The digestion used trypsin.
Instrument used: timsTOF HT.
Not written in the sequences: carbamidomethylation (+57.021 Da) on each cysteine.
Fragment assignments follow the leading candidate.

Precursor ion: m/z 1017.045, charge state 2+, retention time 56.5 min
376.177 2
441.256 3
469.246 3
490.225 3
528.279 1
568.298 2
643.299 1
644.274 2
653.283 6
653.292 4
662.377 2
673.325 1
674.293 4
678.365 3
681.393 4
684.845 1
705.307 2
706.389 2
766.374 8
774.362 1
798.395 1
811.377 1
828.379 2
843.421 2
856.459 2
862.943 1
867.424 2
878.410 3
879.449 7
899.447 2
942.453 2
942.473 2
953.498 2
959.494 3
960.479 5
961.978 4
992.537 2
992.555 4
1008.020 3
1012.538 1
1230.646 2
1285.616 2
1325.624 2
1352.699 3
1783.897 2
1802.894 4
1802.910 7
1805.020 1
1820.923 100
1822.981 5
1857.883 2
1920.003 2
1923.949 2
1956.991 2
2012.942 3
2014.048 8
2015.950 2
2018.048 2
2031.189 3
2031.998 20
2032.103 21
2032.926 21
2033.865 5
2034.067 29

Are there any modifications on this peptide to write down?
No, none.

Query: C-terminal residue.
Lysine, K.

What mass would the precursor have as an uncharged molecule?
The value is 2032.075 Da, the product of (m/z − 1.00728) and 2.

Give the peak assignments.
y4 376.18, y5 490.23, b6 568.30, y6 653.29, b7 681.39, y7 766.37, y8 879.45, y18++ 960.48, y9 992.54, precursor-H2O++ 1008.02, y12 1352.70, y17-H2O 1802.91, y17 1820.92, y18 1920.00

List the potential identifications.
IVPNSGISSWILLYNDGGK (prob. 99%)

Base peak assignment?
Peak m/z 1820.923 -> y17: the last 17 residues (PNSGISSWILLYNDGGK), charge 1+.

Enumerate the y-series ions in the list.
y4, y5, y6, y7, y8, y9, y12, y17 and y18.